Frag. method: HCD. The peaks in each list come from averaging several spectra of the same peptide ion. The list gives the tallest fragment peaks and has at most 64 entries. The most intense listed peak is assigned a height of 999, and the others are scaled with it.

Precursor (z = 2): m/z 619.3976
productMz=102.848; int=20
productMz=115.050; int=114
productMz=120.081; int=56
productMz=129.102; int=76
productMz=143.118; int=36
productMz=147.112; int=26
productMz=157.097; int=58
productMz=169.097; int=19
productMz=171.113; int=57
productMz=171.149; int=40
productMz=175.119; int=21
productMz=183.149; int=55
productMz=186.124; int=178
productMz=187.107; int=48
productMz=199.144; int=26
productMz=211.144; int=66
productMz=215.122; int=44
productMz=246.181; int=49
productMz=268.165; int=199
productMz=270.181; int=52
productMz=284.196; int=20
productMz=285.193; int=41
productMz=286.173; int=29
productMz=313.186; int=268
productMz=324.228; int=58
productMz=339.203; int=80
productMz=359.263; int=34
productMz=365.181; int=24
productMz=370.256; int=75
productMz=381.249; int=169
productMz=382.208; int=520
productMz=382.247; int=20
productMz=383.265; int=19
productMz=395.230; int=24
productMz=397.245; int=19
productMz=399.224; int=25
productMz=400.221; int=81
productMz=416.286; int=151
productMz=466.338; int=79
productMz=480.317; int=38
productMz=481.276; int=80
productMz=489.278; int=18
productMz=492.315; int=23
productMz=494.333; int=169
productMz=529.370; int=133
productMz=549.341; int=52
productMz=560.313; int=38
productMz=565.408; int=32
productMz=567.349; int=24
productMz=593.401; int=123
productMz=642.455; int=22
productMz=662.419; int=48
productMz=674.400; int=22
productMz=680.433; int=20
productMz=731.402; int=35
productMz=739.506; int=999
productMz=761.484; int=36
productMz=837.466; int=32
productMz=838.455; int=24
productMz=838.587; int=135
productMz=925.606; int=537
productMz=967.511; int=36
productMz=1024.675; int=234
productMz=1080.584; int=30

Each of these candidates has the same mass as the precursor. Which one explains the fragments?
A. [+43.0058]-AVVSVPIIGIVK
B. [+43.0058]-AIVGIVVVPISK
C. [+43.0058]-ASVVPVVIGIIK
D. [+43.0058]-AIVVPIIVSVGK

Final answer: A, [+43.0058]-AVVSVPIIGIVK. Matched b and y ions by option: 13 for A, 2 for B, 5 for C and 2 for D.

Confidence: secure
What each peak is:
115.050 b1
129.102 y1-H2O
143.118 int. IG-CO
147.112 y1
169.097 int. VS-H2O
171.113 int. IG
171.149 int. VV-CO
183.149 int. PI-CO
186.124 a2
187.107 int. VS
199.144 int. VV
211.144 int. PI
246.181 y2
268.165 int. VVS-H2O
270.181 int. GIV
284.196 int. IIG
285.193 a3
286.173 int. VVS
313.186 b3
324.228 int. PII
359.263 y3
370.256 y7^2
381.249 int. PIIG
382.208 b4-H2O
382.247 int. PIIG 13C
383.265 int. IGIV
397.245 int. SVPI
400.221 b4
416.286 y4
481.276 b5-H2O
494.333 int. PIIGI
529.370 y5
593.401 int. PIIGIV
642.455 y6
739.506 y7
925.606 y9
1024.675 y10